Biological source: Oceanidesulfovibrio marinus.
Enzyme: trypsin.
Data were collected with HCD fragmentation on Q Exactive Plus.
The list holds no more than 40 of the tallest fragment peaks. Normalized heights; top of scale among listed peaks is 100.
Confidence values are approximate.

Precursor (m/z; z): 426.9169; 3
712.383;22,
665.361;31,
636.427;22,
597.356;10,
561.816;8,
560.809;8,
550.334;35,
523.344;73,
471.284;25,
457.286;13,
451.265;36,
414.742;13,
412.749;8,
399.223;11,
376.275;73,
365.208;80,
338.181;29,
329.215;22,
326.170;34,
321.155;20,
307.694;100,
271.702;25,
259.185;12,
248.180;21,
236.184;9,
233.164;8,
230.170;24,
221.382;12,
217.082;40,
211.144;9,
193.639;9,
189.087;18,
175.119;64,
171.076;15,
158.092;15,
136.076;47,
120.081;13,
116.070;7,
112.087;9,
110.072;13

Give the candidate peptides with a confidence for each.
[+229.1629]-RLDN[+0.9840]VIYR
How sure: high

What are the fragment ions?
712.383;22 [b4-NH3],
665.361;31 [y5],
636.427;22 [?],
597.356;10 [b3-NH3],
561.816;8 [?],
560.809;8 [?],
550.334;35 [y4],
523.344;73 [?],
471.284;25 [b6²⁺],
457.286;13 [?],
451.265;36 [y3],
414.742;13 [b5²⁺],
412.749;8 [?],
399.223;11 [?],
376.275;73 [?],
365.208;80 [b4²⁺],
338.181;29 [y2],
329.215;22 [?],
326.170;34 [?],
321.155;20 [y2-NH3],
307.694;100 [b3²⁺],
271.702;25 [?],
259.185;12 [?],
248.180;21 [?],
236.184;9 [?],
233.164;8 [?],
230.170;24 [cleaved tag],
221.382;12 [?],
217.082;40 [?],
211.144;9 [?],
193.639;9 [b1²⁺],
189.087;18 [?],
175.119;64 [y1],
171.076;15 [?],
158.092;15 [y1-NH3],
136.076;47 [imm. Y],
120.081;13 [?],
116.070;7 [?],
112.087;9 [imm. R-NH3],
110.072;13 [?]

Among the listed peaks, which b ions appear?
b1, b3, b4, b5 and b6.

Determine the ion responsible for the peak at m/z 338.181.
The peak at m/z 338.181 is assigned to y2, which represents the last 2 residues (YR), charge 1+.

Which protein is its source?
Small ribosomal subunit protein uS4 (rpsD, A0A6P1ZCP6), residues 99 to 106.

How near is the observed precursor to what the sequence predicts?
Calculated m/z 426.9171 implies an error of -0.5 ppm.